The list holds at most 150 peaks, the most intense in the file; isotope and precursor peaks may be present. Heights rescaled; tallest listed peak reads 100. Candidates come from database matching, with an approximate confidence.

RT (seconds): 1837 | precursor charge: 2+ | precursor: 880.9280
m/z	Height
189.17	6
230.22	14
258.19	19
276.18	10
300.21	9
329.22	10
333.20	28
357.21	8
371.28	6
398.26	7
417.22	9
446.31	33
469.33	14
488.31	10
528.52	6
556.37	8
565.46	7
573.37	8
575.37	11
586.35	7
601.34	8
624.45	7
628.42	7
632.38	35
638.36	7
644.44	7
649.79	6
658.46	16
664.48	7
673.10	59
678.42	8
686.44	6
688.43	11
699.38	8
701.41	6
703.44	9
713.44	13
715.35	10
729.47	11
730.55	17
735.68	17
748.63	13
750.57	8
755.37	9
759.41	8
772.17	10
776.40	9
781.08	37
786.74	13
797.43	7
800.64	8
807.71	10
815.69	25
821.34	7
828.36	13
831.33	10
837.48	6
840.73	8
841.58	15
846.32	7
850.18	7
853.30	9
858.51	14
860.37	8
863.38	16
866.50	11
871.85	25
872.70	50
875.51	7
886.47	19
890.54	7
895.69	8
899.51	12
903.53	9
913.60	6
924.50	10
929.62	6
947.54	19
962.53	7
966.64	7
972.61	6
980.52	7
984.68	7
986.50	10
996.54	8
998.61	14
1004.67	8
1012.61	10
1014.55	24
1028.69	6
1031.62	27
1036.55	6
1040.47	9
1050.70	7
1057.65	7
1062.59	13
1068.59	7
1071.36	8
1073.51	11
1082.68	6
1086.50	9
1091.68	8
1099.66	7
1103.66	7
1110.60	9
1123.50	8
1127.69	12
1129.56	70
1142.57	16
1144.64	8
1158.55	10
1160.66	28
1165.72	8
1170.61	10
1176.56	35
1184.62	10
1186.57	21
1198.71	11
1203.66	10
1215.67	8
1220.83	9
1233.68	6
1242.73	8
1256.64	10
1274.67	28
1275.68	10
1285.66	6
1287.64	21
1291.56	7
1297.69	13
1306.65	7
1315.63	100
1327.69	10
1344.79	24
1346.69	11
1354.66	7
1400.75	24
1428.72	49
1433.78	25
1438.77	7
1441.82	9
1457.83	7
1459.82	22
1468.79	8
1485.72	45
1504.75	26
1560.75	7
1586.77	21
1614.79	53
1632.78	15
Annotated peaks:
276.18 → y2 +EK
333.20 → y3 +G
446.31 → y4 +L
575.37 → y5 +E
632.38 → y6 +G
875.51 → y8 +QD
1031.62 → y9 +R
1160.66 → y10 +E
1344.79 → y12 +AL
673.10 → y12++
1459.82 → y13 +D
815.69 → y15++ +GL
189.17 → b2 +MG
417.22 → b4 +LD
488.31 → b5 +A
601.34 → b6 +L
886.47 → b8 +ER
1014.55 → b9 +Q
1129.56 → b10 +D
1186.57 → b11 +G
1315.63 → b12 +E
1428.72 → b13 +L
1485.72 → b14 +G
1614.79 → b15 +E
258.19 → y2-H2O
1142.57 → y10-H2O
1256.64 → y11-NH3
1327.69 → y12-NH3
996.54 → b9-H2O
1297.69 → b12-H2O
1468.79 → b14-NH3
573.37 → a6
1158.55 → a11
1287.64 → a12
1400.75 → a13
1457.83 → a14
1586.77 → a15
730.55 → y13++ or b7
858.51 → a8 or y8-NH3
871.85 → precursor-H2O++
Peptide call: MGLDALERQDGELGEK
Conf.: 99%
Formula: C72H121N21O28S
Precursor error: +0.2 ppm
Bond coverage: 15 of 15
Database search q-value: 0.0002

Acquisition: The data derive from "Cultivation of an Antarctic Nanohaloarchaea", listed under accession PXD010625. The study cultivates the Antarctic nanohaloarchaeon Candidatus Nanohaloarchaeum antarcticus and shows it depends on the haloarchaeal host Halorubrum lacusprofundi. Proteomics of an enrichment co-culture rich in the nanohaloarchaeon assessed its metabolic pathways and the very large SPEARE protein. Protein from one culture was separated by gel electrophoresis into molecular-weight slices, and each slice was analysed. Sample details: run type: fraction series; organism: Candidatus Nanohaloarchaeum antarcticus with Halorubrum lacusprofundi (enrichment co-culture); material: cells (whole cell protein extract); extract: SDS-PAGE gel slice, in-gel trypsin digest; fraction: gel slice below 52 kDa. Digestion of the proteins employed trypsin. Instrument: Orbitrap Fusion Lumos. Fragment tolerance: 0.5 m/z.